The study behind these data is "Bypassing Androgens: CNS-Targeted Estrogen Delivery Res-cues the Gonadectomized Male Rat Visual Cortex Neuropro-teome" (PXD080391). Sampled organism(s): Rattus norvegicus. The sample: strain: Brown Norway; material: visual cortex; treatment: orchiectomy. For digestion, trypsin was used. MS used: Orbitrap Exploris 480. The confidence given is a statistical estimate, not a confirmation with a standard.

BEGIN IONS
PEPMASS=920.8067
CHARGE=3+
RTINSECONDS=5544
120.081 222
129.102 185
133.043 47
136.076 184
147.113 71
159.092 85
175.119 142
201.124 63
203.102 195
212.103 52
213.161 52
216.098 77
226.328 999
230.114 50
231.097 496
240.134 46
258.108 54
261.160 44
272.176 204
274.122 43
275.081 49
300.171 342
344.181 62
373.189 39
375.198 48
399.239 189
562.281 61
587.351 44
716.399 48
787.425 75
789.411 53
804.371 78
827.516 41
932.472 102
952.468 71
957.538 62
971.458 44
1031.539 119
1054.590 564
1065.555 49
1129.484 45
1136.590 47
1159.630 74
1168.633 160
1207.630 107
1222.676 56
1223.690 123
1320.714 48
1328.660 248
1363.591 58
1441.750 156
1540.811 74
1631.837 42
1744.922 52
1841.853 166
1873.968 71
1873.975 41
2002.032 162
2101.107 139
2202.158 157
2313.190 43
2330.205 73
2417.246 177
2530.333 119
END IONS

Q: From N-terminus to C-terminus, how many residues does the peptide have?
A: Length: 23 residues.

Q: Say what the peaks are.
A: 175.119 = y1 +R, 804.371 = y6, 932.472 = y7 +K, 1031.539 = y8 +V, 1159.630 = y9 +K, 1631.837 = y13, 1744.922 = y14 +L, 1873.975 = y15 +E, 2002.032 = y16 +Q, 2101.107 = y17 +V, 2202.158 = y18 +T, 2330.205 = y19 +Q, 2417.246 = y20 +S, 2530.333 = y21 +L, 231.097 = b2 +TE, 344.181 = b3 +L, 399.239 = y3-H2O, 2313.190 = y19-NH3, 203.102 = a2

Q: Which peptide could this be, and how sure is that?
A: TELSQTVQELEETLKVKEEEIER
Confidence: confident
Next best: nothing close
Looks chimeric with: GYGLC(+57.02)HGAAGNAYAFLALYNLTQDAK/3 at m/z 920.45, with 147.113 = y1, 562.281 = y5, 789.411 = y7, 952.468 = y8, 1065.555 = y9, 1129.484 = b12, 1136.590 = y10, 1363.591 = b14